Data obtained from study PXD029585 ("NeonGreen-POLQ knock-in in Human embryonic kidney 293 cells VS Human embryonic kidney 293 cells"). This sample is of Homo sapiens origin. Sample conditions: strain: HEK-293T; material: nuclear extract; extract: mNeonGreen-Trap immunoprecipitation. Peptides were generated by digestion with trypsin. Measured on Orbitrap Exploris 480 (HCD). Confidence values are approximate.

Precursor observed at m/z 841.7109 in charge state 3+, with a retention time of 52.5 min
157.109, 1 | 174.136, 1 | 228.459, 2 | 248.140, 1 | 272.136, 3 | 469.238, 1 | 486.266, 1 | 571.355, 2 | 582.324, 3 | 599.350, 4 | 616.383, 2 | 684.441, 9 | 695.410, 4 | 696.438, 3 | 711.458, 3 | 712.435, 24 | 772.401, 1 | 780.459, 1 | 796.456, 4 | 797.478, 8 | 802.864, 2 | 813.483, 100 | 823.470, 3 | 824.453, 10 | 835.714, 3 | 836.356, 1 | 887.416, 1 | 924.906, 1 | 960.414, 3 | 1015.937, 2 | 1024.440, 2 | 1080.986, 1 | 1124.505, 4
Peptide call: QFSIQAEDERESTDDESNPLGR
How sure: 90%
PTMs: none; Elemental formula: C102H159N31O44; Monoisotopic mass: 2522.1157 Da; Error: -1.9 ppm; Explained intensity: 11%; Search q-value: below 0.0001; Protein match: E3 ubiquitin-protein ligase TRIP12 (TRIP12, Q14669); Precursor neutral mass: 2522.111 Da; Order not fixed by the main ion series: Q1-F2, E7-D8, E9-D14, E16-R22
Ions assigned:
mz,ion
157.109,y(1)-18
248.140,a(2)
772.401,y(7)
802.864,y(14)^2+
835.714,prec-18^3+
887.416,y(8)
924.906,y(16)^2+
960.414,y(17)^2+
1015.937,y(18)-17^2+
1024.440,y(18)^2+
1080.986,y(19)^2+
1124.505,y(20)^2+